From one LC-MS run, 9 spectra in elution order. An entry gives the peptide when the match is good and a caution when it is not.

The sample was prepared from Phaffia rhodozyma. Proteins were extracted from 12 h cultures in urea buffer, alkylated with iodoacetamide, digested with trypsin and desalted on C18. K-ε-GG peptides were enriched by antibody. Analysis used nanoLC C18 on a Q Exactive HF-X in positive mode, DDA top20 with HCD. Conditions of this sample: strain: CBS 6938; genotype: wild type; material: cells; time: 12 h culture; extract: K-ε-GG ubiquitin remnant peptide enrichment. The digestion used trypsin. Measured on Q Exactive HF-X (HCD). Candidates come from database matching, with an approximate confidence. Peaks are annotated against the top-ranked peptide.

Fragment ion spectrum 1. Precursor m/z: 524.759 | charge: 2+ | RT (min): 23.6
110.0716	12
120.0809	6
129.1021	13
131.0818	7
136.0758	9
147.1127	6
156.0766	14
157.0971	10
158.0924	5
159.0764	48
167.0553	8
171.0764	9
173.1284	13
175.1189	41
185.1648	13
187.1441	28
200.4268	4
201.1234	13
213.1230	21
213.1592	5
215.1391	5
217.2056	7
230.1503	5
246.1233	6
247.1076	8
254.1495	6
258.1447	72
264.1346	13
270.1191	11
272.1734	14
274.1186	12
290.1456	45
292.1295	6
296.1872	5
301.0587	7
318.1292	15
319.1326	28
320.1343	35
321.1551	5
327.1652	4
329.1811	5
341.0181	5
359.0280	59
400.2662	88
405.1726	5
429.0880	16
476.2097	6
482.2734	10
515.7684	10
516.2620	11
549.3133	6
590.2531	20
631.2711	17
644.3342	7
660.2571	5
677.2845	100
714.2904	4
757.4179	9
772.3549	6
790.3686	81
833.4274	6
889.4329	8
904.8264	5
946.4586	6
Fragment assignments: 175.1189 -> y1 +R, 290.1456 -> y2 +D, 405.1726 -> y3 +D, 476.2097 -> y4 +A, 590.2531 -> y5 +N, 677.2845 -> y6 +S, 790.3686 -> y7 +L, 889.4329 -> y8 +V, 946.4586 -> y9 +G, 159.0764 -> b2 +TG, 258.1447 -> b3 +V, 158.0924 -> y1-NH3, 660.2571 -> y6-NH3, 772.3549 -> y7-H2O, 131.0818 -> a2, 230.1503 -> a3, 129.1021 -> internal GV-CO, 157.0971 -> internal GV, 173.1284 -> internal LS-CO, 185.1648 -> internal VL-CO, 201.1234 -> internal LS, 213.1592 -> internal VL
Call: TGVLSNADDR picked at isotope +1 (0.99)
Formula: C41H70N14O18 | Monoisotopic mass: 1046.4993 Da | Intensity explained: 48% | Measured neutral mass: 1047.503 Da (M+1 peak)

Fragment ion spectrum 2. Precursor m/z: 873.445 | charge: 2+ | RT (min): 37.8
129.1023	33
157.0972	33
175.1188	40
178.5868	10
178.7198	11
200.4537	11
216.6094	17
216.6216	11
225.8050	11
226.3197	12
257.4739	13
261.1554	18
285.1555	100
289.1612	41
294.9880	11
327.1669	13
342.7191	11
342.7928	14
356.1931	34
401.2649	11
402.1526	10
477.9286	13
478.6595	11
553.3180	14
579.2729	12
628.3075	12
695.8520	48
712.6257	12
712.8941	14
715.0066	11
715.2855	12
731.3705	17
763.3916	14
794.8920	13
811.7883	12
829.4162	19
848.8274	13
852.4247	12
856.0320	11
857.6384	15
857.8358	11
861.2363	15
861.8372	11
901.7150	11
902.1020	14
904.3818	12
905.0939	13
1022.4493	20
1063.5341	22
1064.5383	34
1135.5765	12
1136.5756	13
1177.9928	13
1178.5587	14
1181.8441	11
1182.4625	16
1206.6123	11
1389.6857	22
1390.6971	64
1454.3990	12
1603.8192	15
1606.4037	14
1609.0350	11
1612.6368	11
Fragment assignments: 261.1554 -> y2 +NK, 763.3916 -> y8, 1063.5341 -> y12, 1389.6857 -> y16, 794.8920 -> y18^2 +QA, 157.0972 -> b2 +GV, 285.1555 -> b3 +Q, 356.1931 -> b4 +A, 129.1023 -> a2, 327.1669 -> internal APSA, 1064.5383 -> y12 isotope, 1390.6971 -> y16 isotope
Call: GVQAPSAAGGSVSASSAVNK picked at isotope +1 (0.60)
Measured neutral mass: 1744.875 Da (M+1 peak)

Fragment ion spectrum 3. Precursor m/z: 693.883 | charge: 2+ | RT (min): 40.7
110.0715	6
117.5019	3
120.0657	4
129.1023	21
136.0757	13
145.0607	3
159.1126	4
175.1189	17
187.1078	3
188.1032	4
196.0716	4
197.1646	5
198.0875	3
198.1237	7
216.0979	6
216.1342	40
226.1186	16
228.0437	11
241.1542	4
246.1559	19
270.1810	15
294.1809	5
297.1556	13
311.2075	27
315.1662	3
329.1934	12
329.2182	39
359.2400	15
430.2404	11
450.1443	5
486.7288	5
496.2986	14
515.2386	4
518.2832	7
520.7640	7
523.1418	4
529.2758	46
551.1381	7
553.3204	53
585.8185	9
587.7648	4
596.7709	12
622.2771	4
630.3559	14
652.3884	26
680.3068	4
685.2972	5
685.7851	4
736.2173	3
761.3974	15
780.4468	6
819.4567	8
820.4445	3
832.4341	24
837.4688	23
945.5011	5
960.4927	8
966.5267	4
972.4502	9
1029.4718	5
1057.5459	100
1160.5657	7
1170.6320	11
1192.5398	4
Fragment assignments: 175.1189 -> y1 +R, 329.1934 -> y3 +PG, 430.2404 -> y4 +T, 630.3559 -> y6 +TV, 761.3974 -> y7 +M, 832.4341 -> y8 +A, 960.4927 -> y9 +Q, 1057.5459 -> y10 +P, 529.2758 -> y10^2, 1170.6320 -> y11 +L, 585.8185 -> y11^2, 216.1342 -> b2 +SK, 329.2182 -> b3 +L, 520.7640 -> y10-NH3^2, 198.1237 -> b2-H2O, 311.2075 -> b3-H2O, 226.1186 -> internal PQ, 297.1556 -> internal PQA
Call: SKLPQAMTVTPGR picked at isotope +1 (0.99)
Formula: C59H104N18O18S | Monoisotopic mass: 1384.7497 Da | Intensity explained: 52% | Measured neutral mass: 1385.751 Da (M+1 peak)

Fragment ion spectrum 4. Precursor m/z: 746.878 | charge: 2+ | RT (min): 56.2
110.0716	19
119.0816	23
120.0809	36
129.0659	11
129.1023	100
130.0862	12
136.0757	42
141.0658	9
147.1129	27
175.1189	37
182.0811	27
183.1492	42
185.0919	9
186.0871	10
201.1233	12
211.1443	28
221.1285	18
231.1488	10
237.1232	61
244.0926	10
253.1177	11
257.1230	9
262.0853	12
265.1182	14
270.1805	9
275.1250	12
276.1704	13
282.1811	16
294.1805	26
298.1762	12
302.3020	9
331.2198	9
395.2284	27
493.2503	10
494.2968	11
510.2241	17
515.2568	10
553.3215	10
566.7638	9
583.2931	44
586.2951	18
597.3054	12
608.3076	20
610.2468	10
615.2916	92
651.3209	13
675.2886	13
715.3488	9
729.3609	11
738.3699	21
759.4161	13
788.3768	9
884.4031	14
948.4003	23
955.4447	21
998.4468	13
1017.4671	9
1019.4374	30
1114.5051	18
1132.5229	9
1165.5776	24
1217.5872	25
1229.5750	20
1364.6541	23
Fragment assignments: 147.1129 -> y1 +K, 294.1805 -> y2 +F, 395.2284 -> y3 +T, 494.2968 -> y4 +V, 276.1704 -> b2 +KF, 129.1023 -> y1-H2O, 130.0862 -> y1-NH3, 120.0809 -> Imm-F, 136.0757 -> Imm-Y
Call: KFNGDTYTAVTFK picked at isotope +1 (0.80)
Measured neutral mass: 1491.741 Da (M+1 peak)

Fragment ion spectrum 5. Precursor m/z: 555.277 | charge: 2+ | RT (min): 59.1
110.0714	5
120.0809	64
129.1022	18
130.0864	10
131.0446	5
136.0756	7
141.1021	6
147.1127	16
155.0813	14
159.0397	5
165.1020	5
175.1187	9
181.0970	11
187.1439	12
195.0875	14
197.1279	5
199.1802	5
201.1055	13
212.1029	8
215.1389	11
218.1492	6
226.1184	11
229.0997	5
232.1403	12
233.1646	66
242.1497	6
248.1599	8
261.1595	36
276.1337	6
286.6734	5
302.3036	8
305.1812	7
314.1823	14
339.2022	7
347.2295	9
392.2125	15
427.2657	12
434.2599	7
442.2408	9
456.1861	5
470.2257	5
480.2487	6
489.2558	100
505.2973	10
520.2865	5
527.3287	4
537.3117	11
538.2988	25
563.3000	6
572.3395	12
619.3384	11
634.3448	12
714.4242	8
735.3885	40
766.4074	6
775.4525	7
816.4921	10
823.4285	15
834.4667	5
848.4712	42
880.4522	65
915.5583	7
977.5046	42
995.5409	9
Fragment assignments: 147.1127 -> y1 +K, 218.1492 -> y2 +A, 305.1812 -> y3 +S, 392.2125 -> y4 +S, 505.2973 -> y5 +L, 619.3384 -> y6 +N, 766.4074 -> y7 +F, 823.4285 -> y8 +G, 880.4522 -> y9 +G, 977.5046 -> y10 +P, 489.2558 -> y10^2, 229.0997 -> b2 +MP, 129.1022 -> y1-H2O, 130.0864 -> y1-NH3, 480.2487 -> y10-H2O^2, 201.1055 -> a2, 155.0813 -> internal PG, 212.1029 -> internal PGG, 120.0809 -> Imm-F
Call: MPGGFNLSSAK picked at isotope +1 (0.99)
Formula: C48H77N13O15S | Monoisotopic mass: 1107.5383 Da | Intensity explained: 45% | Measured neutral mass: 1108.539 Da (M+1 peak)

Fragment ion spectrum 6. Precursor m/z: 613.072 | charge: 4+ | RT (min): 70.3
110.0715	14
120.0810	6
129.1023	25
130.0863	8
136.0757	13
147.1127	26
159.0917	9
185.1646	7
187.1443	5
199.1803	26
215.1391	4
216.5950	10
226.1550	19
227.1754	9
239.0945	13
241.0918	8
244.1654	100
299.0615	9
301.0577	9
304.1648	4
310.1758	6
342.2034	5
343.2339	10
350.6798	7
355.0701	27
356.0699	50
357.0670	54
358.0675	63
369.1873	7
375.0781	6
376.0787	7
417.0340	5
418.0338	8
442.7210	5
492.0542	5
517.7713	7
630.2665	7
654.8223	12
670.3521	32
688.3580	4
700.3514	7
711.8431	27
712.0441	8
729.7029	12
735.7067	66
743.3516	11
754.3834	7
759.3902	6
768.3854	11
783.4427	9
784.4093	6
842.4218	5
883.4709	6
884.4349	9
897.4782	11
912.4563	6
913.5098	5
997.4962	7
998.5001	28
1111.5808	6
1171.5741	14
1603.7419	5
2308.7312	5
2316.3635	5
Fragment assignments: 147.1127 -> y1 +K, 244.1654 -> y2 +P, 913.5098 -> y8, 369.1873 -> b3 +RPD, 630.2665 -> b5 +C[+57.0215]T, 743.3516 -> b6 +L, 842.4218 -> b7 +V, 1171.5741 -> b10 +TLD, 654.8223 -> b11^2 +H, 711.8431 -> b12^2 +N, 768.3854 -> b13^2 +I, 735.7067 -> b19^3, 129.1023 -> y1-H2O, 130.0863 -> y1-NH3, 226.1550 -> y2-H2O, 688.3580 -> y12-NH3^2, 670.3521 -> internal PTSIRD, 110.0715 -> Imm-H
Call: RPDC[+57.0215]TLVTLDHNIPTSIRDPK picked at isotope +1 (0.99)
Formula: C104H174N32O34S | Monoisotopic mass: 2447.2591 Da | Intensity explained: 42% | Measured neutral mass: 2448.259 Da (M+1 peak)

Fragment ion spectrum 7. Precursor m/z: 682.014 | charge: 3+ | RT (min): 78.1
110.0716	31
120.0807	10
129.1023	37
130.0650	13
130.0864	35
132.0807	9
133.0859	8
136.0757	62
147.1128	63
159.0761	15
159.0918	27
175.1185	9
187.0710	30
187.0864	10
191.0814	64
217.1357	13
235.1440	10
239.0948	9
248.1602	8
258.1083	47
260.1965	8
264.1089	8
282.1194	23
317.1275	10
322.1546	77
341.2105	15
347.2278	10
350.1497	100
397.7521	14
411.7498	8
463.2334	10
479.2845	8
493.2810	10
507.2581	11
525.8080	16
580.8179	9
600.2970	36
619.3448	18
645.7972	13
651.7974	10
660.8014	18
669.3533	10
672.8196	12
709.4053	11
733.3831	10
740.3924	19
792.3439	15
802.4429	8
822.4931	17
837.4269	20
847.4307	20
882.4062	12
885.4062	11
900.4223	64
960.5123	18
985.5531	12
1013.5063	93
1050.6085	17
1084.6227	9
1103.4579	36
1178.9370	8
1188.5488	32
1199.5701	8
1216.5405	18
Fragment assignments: 147.1128 -> y1 +K, 248.1602 -> y2 +T, 1050.6085 -> y9, 525.8080 -> y9^2, 282.1194 -> b3 +SGH, 792.3439 -> b9, 129.1023 -> y1-H2O, 130.0864 -> y1-NH3, 264.1089 -> b3-H2O, 110.0716 -> Imm-H, 159.0918 -> Imm-W
Call: SGHPGAPMGMAPVAHVLWTK (0.80)
Measured neutral mass: 2043.020 Da

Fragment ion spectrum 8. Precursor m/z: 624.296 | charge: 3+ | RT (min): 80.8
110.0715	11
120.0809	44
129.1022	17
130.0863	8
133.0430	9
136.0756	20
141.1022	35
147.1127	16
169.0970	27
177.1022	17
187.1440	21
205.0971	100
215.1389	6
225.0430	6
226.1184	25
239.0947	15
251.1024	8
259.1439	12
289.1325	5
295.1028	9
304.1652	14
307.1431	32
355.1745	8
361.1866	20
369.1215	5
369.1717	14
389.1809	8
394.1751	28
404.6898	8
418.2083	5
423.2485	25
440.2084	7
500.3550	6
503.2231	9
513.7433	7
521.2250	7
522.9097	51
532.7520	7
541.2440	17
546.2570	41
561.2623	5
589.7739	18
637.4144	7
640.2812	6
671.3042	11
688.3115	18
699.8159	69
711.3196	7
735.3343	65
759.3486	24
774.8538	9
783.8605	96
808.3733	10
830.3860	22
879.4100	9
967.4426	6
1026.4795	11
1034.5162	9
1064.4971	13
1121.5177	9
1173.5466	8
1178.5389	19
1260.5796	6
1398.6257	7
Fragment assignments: 147.1127 -> y1 +K, 307.1431 -> y2 +C[+57.0215], 394.1751 -> y3 +S, 541.2440 -> y4 +F, 688.3115 -> y5 +F, 759.3486 -> y6 +A, 830.3860 -> y7 +A, 967.4426 -> y8 +H, 1064.4971 -> y9 +P, 532.7520 -> y9^2, 1121.5177 -> y10 +G, 561.2623 -> y10^2, 1178.5389 -> y11 +G, 589.7739 -> y11^2, 671.3042 -> y12^2 +Y, 1398.6257 -> y13 +G, 699.8159 -> y13^2, 735.3343 -> y14^2 +A, 783.8605 -> y15^2 +P, 522.9097 -> y15^3, 205.0971 -> b2 +FG, 304.1652 -> b3 +V, 129.1022 -> y1-H2O, 130.0863 -> y1-NH3, 289.1325 -> y2-H2O, 774.8538 -> y15-H2O^2, 177.1022 -> a2, 141.1022 -> internal PA-CO, 169.0970 -> internal PA, 226.1184 -> internal PAG, 389.1809 -> internal PAGY, 503.2231 -> internal PAGYGG, 110.0715 -> Imm-H, 120.0809 -> Imm-F, 133.0430 -> Imm-C(cam), 136.0756 -> Imm-Y
Call: FGVPAGYGGPHAAFFSC[+57.0215]K picked at isotope +1 (0.99)
Formula: C88H120N22O22S | Monoisotopic mass: 1868.8668 Da | Intensity explained: 75% | Measured neutral mass: 1869.866 Da (M+1 peak)

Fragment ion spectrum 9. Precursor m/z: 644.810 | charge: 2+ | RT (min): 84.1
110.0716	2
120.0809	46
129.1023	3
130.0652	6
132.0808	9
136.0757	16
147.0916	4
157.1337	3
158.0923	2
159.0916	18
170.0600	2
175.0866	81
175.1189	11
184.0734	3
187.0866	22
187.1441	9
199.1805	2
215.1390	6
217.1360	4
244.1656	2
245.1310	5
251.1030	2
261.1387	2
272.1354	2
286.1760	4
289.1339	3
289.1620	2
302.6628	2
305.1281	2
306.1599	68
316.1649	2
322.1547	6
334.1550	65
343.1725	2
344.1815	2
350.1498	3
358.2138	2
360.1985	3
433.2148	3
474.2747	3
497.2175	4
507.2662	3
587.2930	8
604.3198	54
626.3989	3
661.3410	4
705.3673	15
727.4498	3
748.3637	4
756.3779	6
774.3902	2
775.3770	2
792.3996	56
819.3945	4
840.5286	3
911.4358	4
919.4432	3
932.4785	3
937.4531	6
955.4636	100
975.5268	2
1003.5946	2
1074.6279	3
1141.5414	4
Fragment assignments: 175.1189 -> y1 +R, 289.1620 -> y2 +N, 360.1985 -> y3 +A, 507.2662 -> y4 +F, 604.3198 -> y5 +P, 302.6628 -> y5^2, 705.3673 -> y6 +T, 792.3996 -> y7 +S, 955.4636 -> y8 +Y, 1141.5414 -> y9 +W, 334.1550 -> b2 +FW, 497.2175 -> b3 +Y, 158.0923 -> y1-NH3, 272.1354 -> y2-NH3, 343.1725 -> y3-NH3, 587.2930 -> y5-NH3, 344.1815 -> y6-H2O^2, 774.3902 -> y7-H2O, 775.3770 -> y7-NH3, 937.4531 -> y8-H2O, 306.1599 -> a2, 251.1030 -> internal YS, 316.1649 -> internal PFA, 322.1547 -> internal WY-CO, 350.1498 -> internal WY, 120.0809 -> Imm-F, 136.0757 -> Imm-Y, 159.0916 -> Imm-W
Call: FWYSTPFANR (0.99)
Formula: C63H81N15O15 | Monoisotopic mass: 1287.6037 Da | Intensity explained: 69% | Measured neutral mass: 1287.605 Da